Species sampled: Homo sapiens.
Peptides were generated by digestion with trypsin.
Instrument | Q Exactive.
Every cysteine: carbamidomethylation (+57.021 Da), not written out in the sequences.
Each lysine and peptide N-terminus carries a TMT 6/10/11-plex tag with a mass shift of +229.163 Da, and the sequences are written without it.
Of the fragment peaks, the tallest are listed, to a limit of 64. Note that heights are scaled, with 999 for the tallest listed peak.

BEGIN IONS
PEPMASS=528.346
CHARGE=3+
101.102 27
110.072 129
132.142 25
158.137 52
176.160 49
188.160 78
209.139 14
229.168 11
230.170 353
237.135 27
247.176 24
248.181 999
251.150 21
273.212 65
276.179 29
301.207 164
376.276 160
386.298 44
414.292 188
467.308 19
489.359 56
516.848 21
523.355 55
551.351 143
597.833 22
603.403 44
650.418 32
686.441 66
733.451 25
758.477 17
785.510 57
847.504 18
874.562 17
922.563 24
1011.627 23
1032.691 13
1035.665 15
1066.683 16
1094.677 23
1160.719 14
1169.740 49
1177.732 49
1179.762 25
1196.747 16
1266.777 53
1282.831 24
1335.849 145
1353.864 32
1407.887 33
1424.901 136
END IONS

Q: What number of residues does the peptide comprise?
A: The peptide is 8 residues long.

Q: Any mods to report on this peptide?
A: No, there is none to report.

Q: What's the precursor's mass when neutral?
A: Subtract 1.00728 from the m/z and multiply the result by 3: 1582.016 Da.

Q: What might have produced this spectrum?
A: ALHEKGLK
Conf.: 98%

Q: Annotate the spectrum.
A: [(110.072, "imm H"), (230.170, "tag ion"), (273.212, "a1"), (276.179, "b3^2+"), (301.207, "b1"), (376.276, "y1"), (386.298, "a2"), (414.292, "b2"), (489.359, "y2"), (516.848, "y5^2+"), (523.355, "a3"), (551.351, "b3"), (1032.691, "y5"), (1066.683, "a6"), (1094.677, "b6"), (1169.740, "y6"), (1282.831, "y7")]

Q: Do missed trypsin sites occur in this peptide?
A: 1, C-terminal to K5.